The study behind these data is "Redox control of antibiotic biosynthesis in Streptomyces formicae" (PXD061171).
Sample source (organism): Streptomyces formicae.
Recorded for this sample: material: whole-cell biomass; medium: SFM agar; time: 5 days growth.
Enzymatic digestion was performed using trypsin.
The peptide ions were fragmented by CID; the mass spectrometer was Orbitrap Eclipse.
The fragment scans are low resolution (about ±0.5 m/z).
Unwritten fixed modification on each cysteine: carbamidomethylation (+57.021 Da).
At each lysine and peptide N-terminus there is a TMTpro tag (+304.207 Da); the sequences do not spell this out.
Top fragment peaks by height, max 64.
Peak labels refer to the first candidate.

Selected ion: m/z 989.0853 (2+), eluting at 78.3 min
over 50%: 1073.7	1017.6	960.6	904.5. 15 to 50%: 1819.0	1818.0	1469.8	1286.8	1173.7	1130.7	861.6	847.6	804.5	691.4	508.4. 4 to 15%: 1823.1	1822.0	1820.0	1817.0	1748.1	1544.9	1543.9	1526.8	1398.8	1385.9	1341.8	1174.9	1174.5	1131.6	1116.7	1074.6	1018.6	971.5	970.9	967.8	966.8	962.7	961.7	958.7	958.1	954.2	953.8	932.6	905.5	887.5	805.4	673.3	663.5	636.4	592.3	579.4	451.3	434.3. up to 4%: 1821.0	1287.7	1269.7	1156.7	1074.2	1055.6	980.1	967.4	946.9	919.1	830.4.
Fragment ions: 451.3 (y_1 +K), 508.4 (y_2 +G), 579.4 (y_3 +A), 636.4 (y_4 +G), 847.6 (y_6 +PN), 904.5 (y_7 +G), 1017.6 (y_8 +L), 1116.7 (y_9 +V), 1173.7 (y_10 +G), 1286.8 (y_11 +L), 1385.9 (y_12 +V), 1543.9 (y_14 +GT), 434.3 (b_1 +E), 592.3 (b_3 +GT), 691.4 (b_4 +V), 804.5 (b_5 +L), 861.6 (b_6 +G), 960.6 (b_7 +V), 1073.7 (b_8 +L), 1130.7 (b_9 +G), 1341.8 (b_11 +PN), 1398.8 (b_12 +G), 1469.8 (b_13 +A), 1526.8 (b_14 +G), 830.4 (y_6-NH3), 887.5 (y_7-NH3), 1156.7 (y_10-NH3), 1269.7 (y_11-NH3), 673.3 (b_4-H2O), 1055.6 (b_8-H2O), 663.5 (a_4), 932.6 (a_7), 980.1 (parent-H2O++), 805.4 (b_5 iso1), 905.5 (y_7 iso1), 961.7 (b_7 iso1), 1018.6 (y_8 iso1), 1131.6 (b_9 iso1), 1174.5 (y_10 iso1), 1287.7 (y_11 iso1), 1544.9 (y_14 iso1)
Hits:
- EGTVLGVLGPNGAGK 99%
Mods: only the fixed ones
Molecular formula: C75[13C]14H151N19[15N]4O26
Monoisotopic mass: 1976.1552 Da
Bonds covered: 12 of 14
Observed mass: 1976.156 Da
Residues whose order the peaks leave open: G2-T3, P10-N11